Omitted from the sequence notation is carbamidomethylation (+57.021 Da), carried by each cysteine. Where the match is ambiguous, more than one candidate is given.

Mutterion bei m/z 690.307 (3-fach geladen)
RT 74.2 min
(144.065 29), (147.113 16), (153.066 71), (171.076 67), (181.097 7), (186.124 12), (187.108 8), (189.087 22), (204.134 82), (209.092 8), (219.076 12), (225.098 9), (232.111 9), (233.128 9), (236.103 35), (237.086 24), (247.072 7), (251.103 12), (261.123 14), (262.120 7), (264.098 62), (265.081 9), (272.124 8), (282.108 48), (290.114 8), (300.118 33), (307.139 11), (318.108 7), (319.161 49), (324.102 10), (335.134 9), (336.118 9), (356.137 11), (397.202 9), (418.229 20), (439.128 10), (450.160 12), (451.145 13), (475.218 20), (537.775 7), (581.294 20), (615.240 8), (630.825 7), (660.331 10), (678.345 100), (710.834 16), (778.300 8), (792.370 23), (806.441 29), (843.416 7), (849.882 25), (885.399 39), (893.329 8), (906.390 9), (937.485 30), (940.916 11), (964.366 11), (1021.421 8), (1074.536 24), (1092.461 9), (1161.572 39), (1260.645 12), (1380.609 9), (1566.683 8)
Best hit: [Acetyl]-EQADYCVSHMKPYVDGK
Est. probability: 80%
Peak annotations: y1 = 147.113 | y2 = 204.134 | y3 = 319.161 | y4 = 418.229 | y5 = 581.294 | y6 = 678.345 | y7 = 806.441 | y8 = 937.485 | y9 = 1074.536 | y9(2+) = 537.775 | y10 = 1161.572 | y11 = 1260.645 | y11(2+) = 630.825 | y12(2+) = 710.834 | y13(2+) = 792.370 | y14(2+) = 849.882 | y15(2+) = 885.399 | b2 = 300.118 | y2-H2O = 186.124 | y2-NH3 = 187.108 | y6-H2O = 660.331 | y16-NH3(2+) = 940.916 | b2-H2O = 282.108 | a1 = 144.065 | a2 = 272.124 | int. SH = 225.098 | int. PY-CO = 233.128 | int. PY = 261.123 | int. YC = 324.102 | int. SHM = 356.137 | int. HMK = 397.202 | int. DYC = 439.128 | int. PYVD = 475.218

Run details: The sample analysed here came from Mus musculus. Proteins were cut into peptides with trypsin. The data come from Q Exactive Plus.